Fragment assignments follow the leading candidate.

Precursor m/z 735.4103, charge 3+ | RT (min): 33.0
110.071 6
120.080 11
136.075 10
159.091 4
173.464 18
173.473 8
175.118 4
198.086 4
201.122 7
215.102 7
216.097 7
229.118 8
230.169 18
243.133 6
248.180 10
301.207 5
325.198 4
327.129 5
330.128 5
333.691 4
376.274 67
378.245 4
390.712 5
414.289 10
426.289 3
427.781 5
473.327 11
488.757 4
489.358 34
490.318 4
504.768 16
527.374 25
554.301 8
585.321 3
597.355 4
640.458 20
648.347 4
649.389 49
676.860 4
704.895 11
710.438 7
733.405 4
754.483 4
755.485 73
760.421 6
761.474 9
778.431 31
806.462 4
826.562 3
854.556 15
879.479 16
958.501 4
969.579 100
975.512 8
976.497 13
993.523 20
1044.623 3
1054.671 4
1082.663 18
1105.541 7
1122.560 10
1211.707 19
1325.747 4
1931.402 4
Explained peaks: y1 376.274, y2 489.358, y3 649.389, y3++ 325.198, y4 778.431, y5 879.479, y6 993.523, y7 1122.560, b1 301.207, b2 414.289, b3 527.374, b4 640.458, b5 755.485, b6 854.556, b7 969.579, b8 1082.663, b9 1211.707, b10 1325.747, y4-H2O 760.421, y6-H2O 975.512, y6-NH3 976.497, y7-NH3 1105.541, a6 826.562, a8 1054.671, int NT-H2O 198.086, int LD-CO 201.122, int DV 215.102, int NT 216.097, int LD 229.118, int LE 243.133, int DVD 330.128, whole tag 230.169
Best match: (tmt)-ALLLDVDLENTEC(cam)LK(tmt)
Assignment confidence: 99%
Formula: C91[13C]8H168N20[15N]2O31S
Calculated mass: 2203.2176 Da
Mass error: -3.9 ppm
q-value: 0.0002

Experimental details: The sample was prepared from Thermochaetoides thermophila. The sample: strain: CGMCC 3.17990; material: mycelium; medium: CCM medium; time: 3 days growth; temperature: 30, 50 and 55 °C mixed in one TMT set; fraction: 14. Protease used: trypsin. Spectra were recorded on Q Exactive Plus using HCD fragmentation.